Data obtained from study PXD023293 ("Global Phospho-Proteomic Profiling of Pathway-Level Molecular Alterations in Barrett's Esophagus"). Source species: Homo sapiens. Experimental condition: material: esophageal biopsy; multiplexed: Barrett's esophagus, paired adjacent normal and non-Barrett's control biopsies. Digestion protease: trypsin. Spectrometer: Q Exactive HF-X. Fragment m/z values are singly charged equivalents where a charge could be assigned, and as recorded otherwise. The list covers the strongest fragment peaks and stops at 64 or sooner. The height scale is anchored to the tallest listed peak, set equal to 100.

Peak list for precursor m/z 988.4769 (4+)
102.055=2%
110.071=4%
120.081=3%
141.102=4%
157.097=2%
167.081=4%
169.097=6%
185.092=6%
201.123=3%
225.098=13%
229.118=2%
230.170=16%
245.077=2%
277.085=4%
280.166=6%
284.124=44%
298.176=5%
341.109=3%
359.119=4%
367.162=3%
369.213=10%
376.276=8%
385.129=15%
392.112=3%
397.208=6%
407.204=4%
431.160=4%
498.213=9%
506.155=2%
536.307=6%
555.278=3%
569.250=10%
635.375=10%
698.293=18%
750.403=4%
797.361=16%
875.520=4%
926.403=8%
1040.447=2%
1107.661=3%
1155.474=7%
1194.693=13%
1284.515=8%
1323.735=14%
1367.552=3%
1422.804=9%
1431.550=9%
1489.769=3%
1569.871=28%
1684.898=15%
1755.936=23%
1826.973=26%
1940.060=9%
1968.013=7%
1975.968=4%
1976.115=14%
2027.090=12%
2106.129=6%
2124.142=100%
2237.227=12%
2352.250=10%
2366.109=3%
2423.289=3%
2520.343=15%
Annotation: 102.055 is imm E; 110.071 is imm H; 120.081 is imm F; 141.102 is internal PA-CO; 157.097 is internal PS-CO; 167.081 is internal PS-H2O; 169.097 is internal PA; 185.092 is internal PS; 201.123 is internal SL; 225.098 is b2+; 229.118 is internal EV; 230.170 is intact tag; 245.077 is internal DE; 277.085 is internal EM[Oxidation]; 280.166 is internal LPS-H2O; 284.124 is internal PAD; 298.176 is internal LPS; 341.109 is internal END-H2O; 359.119 is internal END; 369.213 is internal PSLA; 376.276 is y1+; 385.129 is b3+; 392.112 is internal DEM[Oxidation]; 397.208 is internal PADL; 431.160 is internal M[Oxidation]PAD; 498.213 is b4+; 506.155 is internal NDEM[Oxidation]; 536.307 is y2+; 555.278 is internal PSLAAD; 569.250 is b5+; 635.375 is y3+; 698.293 is b6+; 750.403 is y4+; 797.361 is b7+; 926.403 is b8+; 1040.447 is b9+; 1107.661 is y5+; 1155.474 is b10+; 1194.693 is y6+; 1284.515 is b11+; 1323.735 is y7+; 1367.552 is b12-CH4SO+; 1422.804 is y8+; 1431.550 is b12+; 1569.871 is y9+; 1684.898 is y10+; 1755.936 is y11+; 1826.973 is y12+; 1940.060 is y13+; 2027.090 is y14+; 2106.129 is y15-H2O+; 2124.142 is y15+; 2237.227 is y16+; 2352.250 is y17+; 2423.289 is y18+; 2520.343 is y19+
Peptide matches:
1) SHC[Carbamidomethyl]IAEVENDEM[Oxidation]PADLPSLAADFVESK[TMT6plex]DVC[Carbamidomethyl]K[TMT6plex] (95%)
Modified residues: carbamidomethylation on C3, oxidation on M12, a TMT 6/10/11-plex tag on K27, carbamidomethylation on C30 and a TMT 6/10/11-plex tag on K31; Formula: C162[13C]8H270N40[15N]2O59S3; Error: -0.1 ppm; Bond coverage: 29 of 30; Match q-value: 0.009; Measured neutral mass: 3949.878 Da; Order taken from the database: S1-H2